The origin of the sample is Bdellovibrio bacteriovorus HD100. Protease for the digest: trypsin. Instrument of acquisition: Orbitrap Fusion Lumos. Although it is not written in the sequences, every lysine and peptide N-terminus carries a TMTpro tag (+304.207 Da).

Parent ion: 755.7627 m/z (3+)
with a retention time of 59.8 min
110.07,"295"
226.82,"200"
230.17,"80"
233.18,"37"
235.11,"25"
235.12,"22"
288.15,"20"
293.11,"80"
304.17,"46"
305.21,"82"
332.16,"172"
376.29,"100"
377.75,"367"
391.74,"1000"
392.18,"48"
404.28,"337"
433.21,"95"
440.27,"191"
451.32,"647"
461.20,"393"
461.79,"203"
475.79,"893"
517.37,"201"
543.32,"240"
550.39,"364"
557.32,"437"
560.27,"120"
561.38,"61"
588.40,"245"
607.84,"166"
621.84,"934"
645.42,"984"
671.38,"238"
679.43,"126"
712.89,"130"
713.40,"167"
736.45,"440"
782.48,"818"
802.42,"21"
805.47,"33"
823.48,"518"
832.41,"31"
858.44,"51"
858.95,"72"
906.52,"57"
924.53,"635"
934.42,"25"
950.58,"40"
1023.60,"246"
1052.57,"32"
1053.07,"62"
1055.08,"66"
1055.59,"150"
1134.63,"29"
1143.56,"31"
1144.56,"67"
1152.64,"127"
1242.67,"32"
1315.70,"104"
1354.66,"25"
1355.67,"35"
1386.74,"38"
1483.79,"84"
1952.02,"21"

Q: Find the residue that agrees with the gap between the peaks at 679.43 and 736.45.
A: The match is glycine (G): gap 57.02, residue mass 57.02.

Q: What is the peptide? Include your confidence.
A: VLAGHPAYEVTSGEVK
Estimated probability: 99%

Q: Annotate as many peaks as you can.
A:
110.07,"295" imm H
226.82,"200" none
230.17,"80" none
233.18,"37" none
235.11,"25" int AY
235.12,"22" int HP
288.15,"20" none
293.11,"80" int YE
304.17,"46" none
305.21,"82" whole tag
332.16,"172" int PAY
376.29,"100" a1
377.75,"367" none
391.74,"1000" b5++
392.18,"48" int YEV
404.28,"337" b1
433.21,"95" none
440.27,"191" b6++
451.32,"647" y1
461.20,"393" int PAYE
461.79,"203" none
475.79,"893" b7++
517.37,"201" b2
543.32,"240" none
550.39,"364" y2
557.32,"437" b8++
560.27,"120" int PAYEV
561.38,"61" none
588.40,"245" b3
607.84,"166" none
621.84,"934" b9++
645.42,"984" b4
671.38,"238" b10++
679.43,"126" y3
712.89,"130" b11-H2O++
713.40,"167" b11-H2O++ M+1
736.45,"440" y4
782.48,"818" b5
802.42,"21" none
805.47,"33" y5-H2O
823.48,"518" y5
832.41,"31" none
858.44,"51" b14++
858.95,"72" none
906.52,"57" y6-H2O
924.53,"635" y6
934.42,"25" none
950.58,"40" b7
1023.60,"246" y7
1052.57,"32" none
1053.07,"62" none
1055.08,"66" none
1055.59,"150" none
1134.63,"29" y8-H2O
1143.56,"31" none
1144.56,"67" none
1152.64,"127" y8
1242.67,"32" b9
1315.70,"104" y9
1354.66,"25" none
1355.67,"35" none
1386.74,"38" y10
1483.79,"84" y11
1952.02,"21" none